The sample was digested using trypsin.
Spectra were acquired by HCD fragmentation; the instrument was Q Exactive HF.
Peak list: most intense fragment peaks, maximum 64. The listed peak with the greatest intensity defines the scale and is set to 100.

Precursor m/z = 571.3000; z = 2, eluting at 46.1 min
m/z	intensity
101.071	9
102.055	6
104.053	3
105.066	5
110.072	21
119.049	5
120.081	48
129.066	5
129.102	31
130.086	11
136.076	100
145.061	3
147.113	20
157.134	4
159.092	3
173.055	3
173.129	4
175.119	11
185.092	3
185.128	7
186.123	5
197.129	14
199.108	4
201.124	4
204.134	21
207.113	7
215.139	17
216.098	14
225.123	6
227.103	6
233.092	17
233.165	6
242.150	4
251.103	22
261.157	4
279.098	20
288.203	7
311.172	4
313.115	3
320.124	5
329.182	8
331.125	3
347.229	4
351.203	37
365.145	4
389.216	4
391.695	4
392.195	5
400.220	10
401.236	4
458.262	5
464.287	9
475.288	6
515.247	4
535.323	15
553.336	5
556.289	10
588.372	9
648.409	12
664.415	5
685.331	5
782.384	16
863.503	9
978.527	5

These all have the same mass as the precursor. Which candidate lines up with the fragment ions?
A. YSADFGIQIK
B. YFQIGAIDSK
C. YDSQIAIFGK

Candidate C: YDSQIAIFGK. Matched b and y ions stand at 3 for A, 2 for B and 9 for C.

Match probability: 0.99
Identified fragments: Imm-Q 101.07 | Imm-F 120.08 | y_1-H2O 129.10 | y_1-NH3 130.09 | Imm-Y 136.08 | y_1 147.11 | int IA-CO 157.13 | int IA 185.13 | y_2-H2O 186.12 | y_2 204.13 | int SQ 216.10 | int IF-CO 233.17 | int QI 242.15 | a_2 251.10 | int IF 261.16 | b_2 279.10 | int SQI-H2O 311.17 | int DSQ-H2O 313.12 | int SQI 329.18 | int DSQ 331.13 | y_3 351.20 | int AIFG 389.22 | int SQIA 400.22 | y_4 464.29 | y_5 535.32 | y_6 648.41 | y_8 863.50 | y_9 978.53